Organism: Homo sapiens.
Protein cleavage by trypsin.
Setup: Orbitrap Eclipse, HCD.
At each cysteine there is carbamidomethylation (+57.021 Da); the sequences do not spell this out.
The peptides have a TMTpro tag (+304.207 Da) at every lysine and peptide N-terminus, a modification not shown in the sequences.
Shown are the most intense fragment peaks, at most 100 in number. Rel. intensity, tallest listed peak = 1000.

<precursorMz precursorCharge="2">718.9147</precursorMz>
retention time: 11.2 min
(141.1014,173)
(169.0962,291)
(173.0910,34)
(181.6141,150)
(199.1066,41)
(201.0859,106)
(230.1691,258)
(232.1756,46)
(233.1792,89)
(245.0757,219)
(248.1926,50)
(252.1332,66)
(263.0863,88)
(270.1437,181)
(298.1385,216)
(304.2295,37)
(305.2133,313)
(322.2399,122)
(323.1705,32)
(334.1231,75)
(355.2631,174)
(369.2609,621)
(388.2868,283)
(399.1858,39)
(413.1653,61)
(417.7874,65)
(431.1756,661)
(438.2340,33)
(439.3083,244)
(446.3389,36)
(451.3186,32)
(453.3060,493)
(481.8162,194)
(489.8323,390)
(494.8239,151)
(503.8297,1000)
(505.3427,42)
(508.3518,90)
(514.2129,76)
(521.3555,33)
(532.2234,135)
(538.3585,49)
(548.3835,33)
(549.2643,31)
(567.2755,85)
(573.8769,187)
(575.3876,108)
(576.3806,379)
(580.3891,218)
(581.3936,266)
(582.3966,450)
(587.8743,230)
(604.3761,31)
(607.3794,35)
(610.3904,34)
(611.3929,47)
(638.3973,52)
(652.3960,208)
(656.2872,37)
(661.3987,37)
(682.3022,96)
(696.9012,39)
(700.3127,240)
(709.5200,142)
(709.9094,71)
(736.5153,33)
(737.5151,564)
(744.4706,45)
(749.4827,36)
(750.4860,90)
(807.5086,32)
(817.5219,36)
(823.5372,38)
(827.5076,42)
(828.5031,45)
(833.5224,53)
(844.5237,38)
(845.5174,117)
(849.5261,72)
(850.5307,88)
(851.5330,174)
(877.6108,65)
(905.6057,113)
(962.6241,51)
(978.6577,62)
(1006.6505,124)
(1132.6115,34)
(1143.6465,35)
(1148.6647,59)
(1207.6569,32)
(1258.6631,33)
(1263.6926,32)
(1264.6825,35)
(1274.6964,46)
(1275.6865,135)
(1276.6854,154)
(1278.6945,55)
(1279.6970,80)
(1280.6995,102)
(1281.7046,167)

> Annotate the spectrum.
y2-H2O = 245.0757; int(PAT-H2O) = 252.1332; y2 = 263.0863; int(PAT) = 270.1437; int(PAE) = 298.1385; cleaved tag = 305.2133; y3 = 334.1231; int(TPAE) = 399.1858; y4-H2O = 413.1653; y4 = 431.1756; int(PATPA) = 438.2340; b4-H2O++ = 494.8239; b4++ = 503.8297; y5-H2O = 514.2129; y5 = 532.2234; int(PATPAE) = 567.2755; b6++ = 587.8743; b7++ = 652.3960; y7-H2O = 682.3022; y7 = 700.3127; a1 = 709.5200; p-H2O++ = 709.9094; b1 = 737.5151; a3 = 877.6108; b3 = 905.6057; a4 = 978.6577; b4 = 1006.6505

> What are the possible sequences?
KPATPAED
Conf.: 99%

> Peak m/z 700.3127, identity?
The identity of the m/z 700.3127 peak is y7: the last 7 residues (PATPAED), charge 1+.